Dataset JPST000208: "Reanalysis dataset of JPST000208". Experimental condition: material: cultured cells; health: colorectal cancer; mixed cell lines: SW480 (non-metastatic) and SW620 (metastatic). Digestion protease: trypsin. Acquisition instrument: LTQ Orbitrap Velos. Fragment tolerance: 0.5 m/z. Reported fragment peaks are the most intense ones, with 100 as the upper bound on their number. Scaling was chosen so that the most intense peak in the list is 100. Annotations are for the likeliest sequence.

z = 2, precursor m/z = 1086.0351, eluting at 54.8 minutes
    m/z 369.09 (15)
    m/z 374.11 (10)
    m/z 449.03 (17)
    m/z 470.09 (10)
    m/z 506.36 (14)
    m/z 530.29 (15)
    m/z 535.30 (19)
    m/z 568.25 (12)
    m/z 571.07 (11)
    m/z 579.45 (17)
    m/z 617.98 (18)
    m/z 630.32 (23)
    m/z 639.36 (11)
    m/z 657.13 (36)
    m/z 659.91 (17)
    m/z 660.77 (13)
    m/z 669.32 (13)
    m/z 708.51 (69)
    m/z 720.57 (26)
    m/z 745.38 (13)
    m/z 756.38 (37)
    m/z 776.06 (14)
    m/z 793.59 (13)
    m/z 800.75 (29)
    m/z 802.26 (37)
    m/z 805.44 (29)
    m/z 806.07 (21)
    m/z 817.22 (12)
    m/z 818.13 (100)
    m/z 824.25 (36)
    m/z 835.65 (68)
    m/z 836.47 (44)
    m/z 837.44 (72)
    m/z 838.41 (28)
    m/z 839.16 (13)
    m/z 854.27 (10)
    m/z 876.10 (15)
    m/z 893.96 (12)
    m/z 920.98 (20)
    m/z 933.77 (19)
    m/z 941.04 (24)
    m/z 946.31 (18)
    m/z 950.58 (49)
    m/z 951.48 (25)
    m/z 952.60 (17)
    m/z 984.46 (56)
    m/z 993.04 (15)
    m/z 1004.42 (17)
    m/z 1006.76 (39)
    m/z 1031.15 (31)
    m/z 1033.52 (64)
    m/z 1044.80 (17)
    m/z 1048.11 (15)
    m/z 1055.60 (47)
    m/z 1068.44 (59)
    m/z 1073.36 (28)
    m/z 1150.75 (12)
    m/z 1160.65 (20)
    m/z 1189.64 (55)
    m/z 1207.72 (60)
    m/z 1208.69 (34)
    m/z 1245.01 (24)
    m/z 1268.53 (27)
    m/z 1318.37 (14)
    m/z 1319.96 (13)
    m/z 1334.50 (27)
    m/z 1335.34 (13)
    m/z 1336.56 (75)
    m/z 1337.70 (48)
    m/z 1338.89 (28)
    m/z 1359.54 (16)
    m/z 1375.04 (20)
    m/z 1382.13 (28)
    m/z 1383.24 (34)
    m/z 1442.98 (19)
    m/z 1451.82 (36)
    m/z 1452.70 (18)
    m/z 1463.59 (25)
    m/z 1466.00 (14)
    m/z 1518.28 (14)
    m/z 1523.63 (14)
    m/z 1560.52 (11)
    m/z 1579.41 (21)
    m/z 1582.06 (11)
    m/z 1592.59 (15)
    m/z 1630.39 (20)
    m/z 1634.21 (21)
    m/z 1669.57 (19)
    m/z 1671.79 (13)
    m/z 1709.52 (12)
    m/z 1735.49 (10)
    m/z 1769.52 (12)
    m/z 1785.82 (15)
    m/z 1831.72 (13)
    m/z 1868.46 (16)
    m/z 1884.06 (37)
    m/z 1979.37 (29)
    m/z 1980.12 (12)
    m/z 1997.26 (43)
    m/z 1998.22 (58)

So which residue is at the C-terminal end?
Arginine (R).

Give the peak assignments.
1336.56 = y_10 | 837.44 = y_6 | 708.51 = y_5 | 835.65 = y_13 2+ or b_8 | 1207.72 = y_9 | 1998.22 = b_17 isotope | 950.58 = y_7 | 1337.70 = y_10 isotope | 1997.26 = b_17 | 1884.06 = y_15 | 1451.82 = y_11 | 1208.69 = y_9 isotope | 838.41 = y_6 isotope | 1334.50 = b_12 | 720.57 = b_7 | 951.48 = y_7 isotope | 1463.59 = b_13 | 1452.70 = y_11 isotope | 579.45 = y_4 | 993.04 = y_16 2+ | 1592.59 = b_14 | 1335.34 = b_12 isotope

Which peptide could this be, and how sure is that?
SVTVDSMDEEKIEEYLKR (almost certain, 99%)

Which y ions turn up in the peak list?
y4, y5, y6, y7, y9, y10, y11, y15 and y16.

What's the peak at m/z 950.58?
The peak at m/z 950.58 is y_7: the last 7 residues (IEEYLKR), charge 1+.

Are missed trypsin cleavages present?
Yes, 2; the enzyme did not cut after K11 and K17.